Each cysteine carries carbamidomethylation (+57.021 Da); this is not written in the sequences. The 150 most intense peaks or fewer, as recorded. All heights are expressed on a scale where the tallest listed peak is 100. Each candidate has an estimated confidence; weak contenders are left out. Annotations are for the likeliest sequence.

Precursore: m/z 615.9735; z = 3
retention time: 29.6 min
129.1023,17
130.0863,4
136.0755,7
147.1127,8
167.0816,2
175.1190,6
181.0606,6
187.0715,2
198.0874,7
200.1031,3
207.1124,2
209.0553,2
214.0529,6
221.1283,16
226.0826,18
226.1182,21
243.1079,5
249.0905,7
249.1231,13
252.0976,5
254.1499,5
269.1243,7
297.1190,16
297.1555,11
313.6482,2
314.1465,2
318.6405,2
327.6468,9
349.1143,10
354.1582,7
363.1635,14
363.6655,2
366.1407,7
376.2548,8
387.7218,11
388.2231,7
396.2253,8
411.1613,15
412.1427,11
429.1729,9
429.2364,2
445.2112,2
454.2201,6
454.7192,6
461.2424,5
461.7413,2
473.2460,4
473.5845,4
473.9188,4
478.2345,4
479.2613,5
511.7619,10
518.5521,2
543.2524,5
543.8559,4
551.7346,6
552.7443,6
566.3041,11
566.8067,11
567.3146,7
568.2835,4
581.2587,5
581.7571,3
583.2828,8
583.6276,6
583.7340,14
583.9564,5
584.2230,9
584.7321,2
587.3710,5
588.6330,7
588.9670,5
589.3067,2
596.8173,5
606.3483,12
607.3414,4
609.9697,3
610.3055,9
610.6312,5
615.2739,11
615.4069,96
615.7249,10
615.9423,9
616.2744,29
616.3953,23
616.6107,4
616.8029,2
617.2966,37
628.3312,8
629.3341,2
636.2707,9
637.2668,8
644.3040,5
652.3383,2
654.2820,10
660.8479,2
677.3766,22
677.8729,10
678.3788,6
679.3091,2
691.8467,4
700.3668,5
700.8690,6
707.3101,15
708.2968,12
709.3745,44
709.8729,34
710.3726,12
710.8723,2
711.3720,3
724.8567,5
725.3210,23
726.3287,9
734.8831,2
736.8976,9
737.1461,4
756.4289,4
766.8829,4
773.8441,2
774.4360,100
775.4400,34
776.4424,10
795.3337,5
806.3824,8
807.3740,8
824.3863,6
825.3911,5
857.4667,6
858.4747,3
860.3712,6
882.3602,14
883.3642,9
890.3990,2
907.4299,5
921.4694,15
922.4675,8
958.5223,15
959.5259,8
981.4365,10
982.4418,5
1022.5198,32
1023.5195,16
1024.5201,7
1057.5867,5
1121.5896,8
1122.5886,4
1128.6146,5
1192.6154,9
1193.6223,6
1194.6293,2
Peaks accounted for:
m/z 774.4360: y7
m/z 709.3745: y13^2+
m/z 775.4400: y7 M+1
m/z 709.8729: y13^2+ M+1
m/z 1022.5198: y9
m/z 725.3210: b7
m/z 677.3766: y6
m/z 226.1182: int(PQ)
m/z 226.0826: b2-17
m/z 129.1023: y1-18
m/z 297.1190: b3-17
m/z 1023.5195: y9 M+1
m/z 958.5223: y9-64
m/z 411.1613: b4-18
m/z 707.3101: b7-18
m/z 921.4694: y8
m/z 708.2968: b7-17
m/z 710.3726: y13^2+ M+2
m/z 606.3483: y5
m/z 387.7218: y7^2+
m/z 297.1555: int(PQA)
m/z 412.1427: b4-17
m/z 654.2820: b6
m/z 776.4424: y7 M+2
m/z 511.7619: y9^2+
m/z 610.3055: prec-17^3+
m/z 726.3287: b7 M+1
m/z 636.2707: b6-18
m/z 1192.6154: y11
m/z 429.1729: b4
m/z 396.2253: int(PQAV)
m/z 628.3312: int(PATETK)
m/z 147.1127: y1
m/z 806.3824: b8-18
m/z 922.4675: y8 M+1
m/z 376.2548: y3
m/z 1121.5896: y10
m/z 959.5259: y9-64 M+1
m/z 807.3740: b8-17
m/z 388.2231: y7^2+ M+1
m/z 1024.5201: y9 M+2
m/z 249.0905: int(TM(+15.99))
m/z 678.3788: y6 M+1
m/z 824.3863: b8
m/z 857.4667: y8-64
m/z 1193.6223: y11 M+1
m/z 700.8690: y13-17^2+
m/z 243.1079: b2
m/z 1057.5867: y10-64
m/z 596.8173: y11^2+
m/z 825.3911: b8 M+1
m/z 461.2424: y8^2+
m/z 700.3668: y13-18^2+
m/z 644.3040: int(PQAVTM(+15.99))
m/z 907.4299: b9-18
m/z 1122.5886: y10 M+1
m/z 130.0863: y1-17
m/z 756.4289: y7-18
m/z 766.8829: y14^2+
m/z 609.9697: prec-18^3+
m/z 858.4747: y8-64 M+1
m/z 200.1031: int(QA)
m/z 652.3383: y12-17^2+
m/z 710.8723: y13^2+ M+3
m/z 461.7413: y8^2+ M+1
m/z 429.2364: y8-64^2+
m/z 734.8831: y14-64^2+
m/z 445.2112: int(VTM(+15.99)P)
m/z 314.1465: b3
m/z 1194.6293: y11 M+2
m/z 187.0715: int(AD)
m/z 660.8479: y12^2+
m/z 629.3341: int(PATETK) M+1
Candidate: QNADPQAVTM(+15.99)PATETKK (prob. 0.99)
Mods: oxidation on M10; Chemical formula: C76H128N22O29S; Error: +2.6 ppm; Matched intensity: 56%; Bond coverage: 13 of 16; Protein: Melanoma-associated antigen D2 (MAGED2, Q9UNF1); Position in protein: 109-125; Order not shown by the fragments: Q1-N2, T13-E14, T15-K16

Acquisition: This sample is of Homo sapiens origin. The sample: strain: HEK293T; material: cells. Protein digestion was performed with trypsin. The data were collected using HCD fragmentation.